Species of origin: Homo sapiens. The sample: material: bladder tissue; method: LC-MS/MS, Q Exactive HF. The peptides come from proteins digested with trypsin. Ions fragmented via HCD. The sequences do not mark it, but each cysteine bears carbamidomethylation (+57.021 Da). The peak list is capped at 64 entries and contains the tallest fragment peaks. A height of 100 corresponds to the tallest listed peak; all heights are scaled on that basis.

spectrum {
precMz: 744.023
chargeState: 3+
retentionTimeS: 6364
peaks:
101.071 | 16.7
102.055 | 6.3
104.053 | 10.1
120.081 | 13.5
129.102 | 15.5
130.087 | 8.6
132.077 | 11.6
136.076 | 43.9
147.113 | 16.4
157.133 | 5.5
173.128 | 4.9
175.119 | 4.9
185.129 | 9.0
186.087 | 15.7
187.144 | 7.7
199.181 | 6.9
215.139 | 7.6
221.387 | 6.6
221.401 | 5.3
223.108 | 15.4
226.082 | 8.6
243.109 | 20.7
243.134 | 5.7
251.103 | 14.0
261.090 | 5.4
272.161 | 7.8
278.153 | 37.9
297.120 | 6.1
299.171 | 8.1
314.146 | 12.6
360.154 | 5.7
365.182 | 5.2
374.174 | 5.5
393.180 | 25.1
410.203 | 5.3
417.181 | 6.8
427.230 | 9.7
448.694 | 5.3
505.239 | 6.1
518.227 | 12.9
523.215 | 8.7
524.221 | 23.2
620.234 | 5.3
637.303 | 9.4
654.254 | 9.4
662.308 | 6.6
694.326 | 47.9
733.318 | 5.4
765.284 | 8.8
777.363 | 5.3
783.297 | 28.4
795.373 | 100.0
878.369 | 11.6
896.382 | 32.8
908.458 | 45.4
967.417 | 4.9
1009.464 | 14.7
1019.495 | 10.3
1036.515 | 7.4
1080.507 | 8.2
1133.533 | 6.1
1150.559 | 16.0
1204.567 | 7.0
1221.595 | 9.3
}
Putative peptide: YSGSQMEILANQLTGLMDMK - 99%
PTMs: none; Calculated monoisotopic mass: 2229.0480 Da; Explained intensity: 86%; Source protein: Sortilin-related receptor (SORL1, Q92673); Protein positions: 989-1008; Species: Homo sapiens; Precursor neutral mass: 2229.047 Da; Stretches of unproven order: Y1-S2, G3-Q5
Annotated peaks:
mz,ion
147.113,y1
278.153,y2
393.180,y3
524.221,y4
637.303,y5
694.326,y6
795.373,y7
908.458,y8
1036.515,y9
1150.559,y10
1221.595,y11
251.103,b2
523.215,b5
654.254,b6
783.297,b7
896.382,b8
1009.464,b9
1080.507,b10
129.102,y1-18
130.087,y1-17
777.363,y7-18
1019.495,y9-17
1133.533,y10-17
1204.567,y11-17
765.284,b7-18
878.369,b8-18
223.108,a2
157.133,internal LA-28
185.129,internal LA
186.087,internal AN
187.144,internal LT-28
215.139,internal LT
243.109,internal NQ
243.134,internal EI
261.090,internal ME
272.161,internal LTG
299.171,internal LAN
314.146,internal ANQ
360.154,internal SGSQ
374.174,internal MEI
417.181,internal GLMD
427.230,internal LANQ
101.071,imm(Q)
102.055,imm(E)
104.053,imm(M)
136.076,imm(Y)